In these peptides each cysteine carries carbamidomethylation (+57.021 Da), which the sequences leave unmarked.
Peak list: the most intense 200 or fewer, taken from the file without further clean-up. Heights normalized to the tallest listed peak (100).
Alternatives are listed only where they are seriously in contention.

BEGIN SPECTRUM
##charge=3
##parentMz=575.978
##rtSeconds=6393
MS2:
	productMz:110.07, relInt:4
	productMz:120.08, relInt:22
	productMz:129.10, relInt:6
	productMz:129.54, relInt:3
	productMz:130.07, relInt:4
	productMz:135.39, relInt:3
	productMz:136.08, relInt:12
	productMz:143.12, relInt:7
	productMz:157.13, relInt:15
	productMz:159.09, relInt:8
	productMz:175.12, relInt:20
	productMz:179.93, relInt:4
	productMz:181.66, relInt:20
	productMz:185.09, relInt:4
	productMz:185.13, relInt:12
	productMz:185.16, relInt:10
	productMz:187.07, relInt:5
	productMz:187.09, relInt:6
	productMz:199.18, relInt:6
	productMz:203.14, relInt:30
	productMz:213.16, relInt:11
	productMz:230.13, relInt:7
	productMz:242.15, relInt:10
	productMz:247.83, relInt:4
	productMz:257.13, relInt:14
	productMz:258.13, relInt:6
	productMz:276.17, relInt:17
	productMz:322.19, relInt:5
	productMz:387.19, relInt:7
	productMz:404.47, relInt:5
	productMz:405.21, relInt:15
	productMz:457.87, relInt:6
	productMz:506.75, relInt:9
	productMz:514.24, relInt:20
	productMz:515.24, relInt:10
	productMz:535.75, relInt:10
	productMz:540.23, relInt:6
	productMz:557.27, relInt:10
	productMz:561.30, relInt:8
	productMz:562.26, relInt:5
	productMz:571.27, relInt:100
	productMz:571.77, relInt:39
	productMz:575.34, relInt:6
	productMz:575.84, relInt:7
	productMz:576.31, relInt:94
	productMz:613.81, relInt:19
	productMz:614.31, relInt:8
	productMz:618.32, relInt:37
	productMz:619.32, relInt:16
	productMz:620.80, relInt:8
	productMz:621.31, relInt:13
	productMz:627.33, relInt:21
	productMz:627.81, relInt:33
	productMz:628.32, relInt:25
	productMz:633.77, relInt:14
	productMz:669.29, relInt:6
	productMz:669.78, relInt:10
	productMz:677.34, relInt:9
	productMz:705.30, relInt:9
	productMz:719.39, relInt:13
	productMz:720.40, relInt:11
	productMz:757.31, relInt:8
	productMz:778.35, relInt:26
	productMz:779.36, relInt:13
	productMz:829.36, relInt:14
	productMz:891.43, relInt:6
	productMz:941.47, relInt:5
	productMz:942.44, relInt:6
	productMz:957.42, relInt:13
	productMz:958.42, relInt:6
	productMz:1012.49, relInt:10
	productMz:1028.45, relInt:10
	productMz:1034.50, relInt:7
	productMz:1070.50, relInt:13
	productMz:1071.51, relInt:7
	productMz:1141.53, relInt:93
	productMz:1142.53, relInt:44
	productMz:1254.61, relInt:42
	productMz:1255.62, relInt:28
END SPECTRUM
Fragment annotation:
- y(2) +LA, 203.14
- b(2) +LA, 185.13
- b(3) +G, 242.15
- b(11), 1012.49
- b(11)²⁺, 506.75
- b(12) +E, 1141.53
- b(12)²⁺, 571.27
- b(13) +I, 1254.61
- b(13)²⁺, 627.81
- b(14)²⁺ +V, 677.34
- b(12)-H2O²⁺, 562.26
- a(2), 157.13
- internal-IV-CO, 185.16
- internal-GE, 187.07
- internal-IV, 213.16
- immonium H, 110.07
- immonium Y, 136.08
- b(12)²⁺ 13C, 571.77
- b(13)²⁺ 13C, 628.32
- b(12) 13C, 1142.53
- b(13) 13C, 1255.62
Best candidate: LAGAYGEHAAAEIVAVLA [good]
Modifications: none
Share of listed intensity explained: 44%
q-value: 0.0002
Protein: Adenosine kinase (adoK, P9WID5)

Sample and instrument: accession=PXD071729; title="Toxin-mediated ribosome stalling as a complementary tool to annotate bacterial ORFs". The sample under study is from Mycobacterium tuberculosis H37Rv. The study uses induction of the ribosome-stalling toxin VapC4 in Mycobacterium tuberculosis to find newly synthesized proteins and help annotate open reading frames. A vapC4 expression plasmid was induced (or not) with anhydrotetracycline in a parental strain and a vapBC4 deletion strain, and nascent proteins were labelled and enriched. Protease: trypsin. Which instrument? Orbitrap Eclipse.